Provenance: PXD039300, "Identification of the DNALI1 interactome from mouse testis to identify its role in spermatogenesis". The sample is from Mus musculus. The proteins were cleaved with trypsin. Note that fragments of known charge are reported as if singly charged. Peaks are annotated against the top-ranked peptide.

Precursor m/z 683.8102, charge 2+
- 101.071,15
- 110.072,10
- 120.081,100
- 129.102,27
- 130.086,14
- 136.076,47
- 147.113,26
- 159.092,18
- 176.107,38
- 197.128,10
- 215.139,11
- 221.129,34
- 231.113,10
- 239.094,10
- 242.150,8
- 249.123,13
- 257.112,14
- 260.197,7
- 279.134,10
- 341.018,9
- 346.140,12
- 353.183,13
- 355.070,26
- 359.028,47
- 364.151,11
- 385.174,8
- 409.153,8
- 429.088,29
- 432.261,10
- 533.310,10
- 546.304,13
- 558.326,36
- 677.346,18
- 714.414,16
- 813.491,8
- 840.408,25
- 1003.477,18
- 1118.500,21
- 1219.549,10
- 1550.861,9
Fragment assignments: 120.081 imm F; 136.076 imm Y; 221.129 a2; 129.102 y1-H2O; 147.113 y1; 840.408 y6; 1118.500 y8; 159.092 imm W; 677.346 y5; 1003.477 y7; 130.086 y1-NH3; 249.123 b2; 546.304 y4; 346.140 b3-H2O; 364.151 b3; 432.261 y3; 1219.549 y9; 231.113 b2-H2O; 409.153 int(YMN)
Putative peptide: FTDYYMNWVK
Estimated confidence: high, 99%
Molecular formula: C66H87N13O17S
Calculated mass: 1365.6064 Da
Error: -0.4 ppm
Matched intensity: 56%
Bonds covered: 8 of 9
Peptide ends: one end was not made by the enzyme
Order not fixed by the main ion series: W8-V9